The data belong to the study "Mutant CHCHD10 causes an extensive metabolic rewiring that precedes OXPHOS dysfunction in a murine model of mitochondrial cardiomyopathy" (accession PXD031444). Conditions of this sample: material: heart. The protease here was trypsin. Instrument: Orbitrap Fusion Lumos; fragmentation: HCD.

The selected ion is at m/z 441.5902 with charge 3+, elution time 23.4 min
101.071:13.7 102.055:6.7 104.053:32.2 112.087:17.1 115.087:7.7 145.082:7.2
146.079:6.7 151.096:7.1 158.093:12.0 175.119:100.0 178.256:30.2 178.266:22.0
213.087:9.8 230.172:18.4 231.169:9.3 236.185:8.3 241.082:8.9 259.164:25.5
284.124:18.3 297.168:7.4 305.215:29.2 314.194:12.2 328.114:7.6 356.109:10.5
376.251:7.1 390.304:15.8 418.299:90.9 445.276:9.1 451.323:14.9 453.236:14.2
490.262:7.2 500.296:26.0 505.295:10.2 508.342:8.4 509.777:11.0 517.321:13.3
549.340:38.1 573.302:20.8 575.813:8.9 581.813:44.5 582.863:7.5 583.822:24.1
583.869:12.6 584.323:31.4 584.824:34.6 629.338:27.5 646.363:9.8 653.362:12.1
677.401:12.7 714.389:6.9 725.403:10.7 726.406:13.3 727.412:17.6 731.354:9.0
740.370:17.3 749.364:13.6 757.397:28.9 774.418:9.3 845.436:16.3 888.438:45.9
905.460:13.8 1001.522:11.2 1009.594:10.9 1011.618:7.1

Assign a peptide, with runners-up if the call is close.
{"(tmtpro)-LMQESVRR": 0.99}

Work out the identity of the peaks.
175.119 = y(1); 517.321 = y(4); 259.164 = y(4)²⁺; 646.363 = y(5); 774.418 = y(6); 905.460 = y(7); 453.236 = y(7)²⁺; 418.299 = b(1); 549.340 = b(2); 677.401 = b(3); 158.093 = y(1)-NH3; 314.194 = y(2)-NH3; 500.296 = y(4)-NH3; 629.338 = y(5)-NH3; 757.397 = y(6)-NH3; 888.438 = y(7)-NH3; 390.304 = a(1); 101.071 = immonium Q; 102.055 = immonium E; 104.053 = immonium M; 112.087 = immonium R-NH3; 305.215 = cleaved tag

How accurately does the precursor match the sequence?
m/z calculated: 441.5893. Resulting error: +2.0 ppm.